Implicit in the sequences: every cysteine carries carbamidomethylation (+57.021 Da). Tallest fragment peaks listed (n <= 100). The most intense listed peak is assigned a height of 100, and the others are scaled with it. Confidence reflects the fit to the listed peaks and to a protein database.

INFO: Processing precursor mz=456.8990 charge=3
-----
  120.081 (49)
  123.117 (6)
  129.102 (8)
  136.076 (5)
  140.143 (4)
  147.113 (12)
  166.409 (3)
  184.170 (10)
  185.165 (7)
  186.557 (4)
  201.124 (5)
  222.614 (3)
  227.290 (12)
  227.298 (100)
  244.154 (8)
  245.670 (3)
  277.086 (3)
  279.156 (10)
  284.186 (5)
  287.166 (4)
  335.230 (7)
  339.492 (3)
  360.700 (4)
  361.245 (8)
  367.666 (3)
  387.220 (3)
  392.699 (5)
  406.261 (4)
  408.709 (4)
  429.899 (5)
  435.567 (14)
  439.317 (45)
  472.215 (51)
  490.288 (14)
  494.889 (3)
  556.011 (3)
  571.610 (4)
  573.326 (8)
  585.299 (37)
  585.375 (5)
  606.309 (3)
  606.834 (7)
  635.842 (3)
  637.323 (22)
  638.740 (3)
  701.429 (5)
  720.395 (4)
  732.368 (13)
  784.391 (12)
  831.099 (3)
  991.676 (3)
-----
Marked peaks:
ion	m/z
y1 +K	147.113
y3 +TL	361.245
y4 +E	490.288
y5 +M[+15.9949]	637.323
y6 +F	784.391
y6(2+)	392.699
b4	472.215
b5 +I	585.299
b6 +F	732.368
y1-H2O	129.102
y5-CH4SO	573.326
y6-CH4SO	720.395
y6-CH4SO(2+)	360.700
prec-CH4SO(3+)	435.567
immonium F	120.081
Proposed peptide: AREDIFM[+15.9949]ETLK
Probability: 0.99
Runners-up: -
Error: -0.2 ppm
Matched intensity: 46%
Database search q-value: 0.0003
Taxon: Homo sapiens

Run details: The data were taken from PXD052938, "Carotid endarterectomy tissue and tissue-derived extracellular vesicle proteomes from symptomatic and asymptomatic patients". Sample organism: Homo sapiens. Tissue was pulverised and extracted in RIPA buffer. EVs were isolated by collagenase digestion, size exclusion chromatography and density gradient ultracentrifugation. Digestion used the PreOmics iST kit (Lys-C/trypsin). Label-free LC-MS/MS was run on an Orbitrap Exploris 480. The protease used was trypsin. The measurements used Orbitrap Exploris 480 as the mass spectrometer and HCD for fragmentation.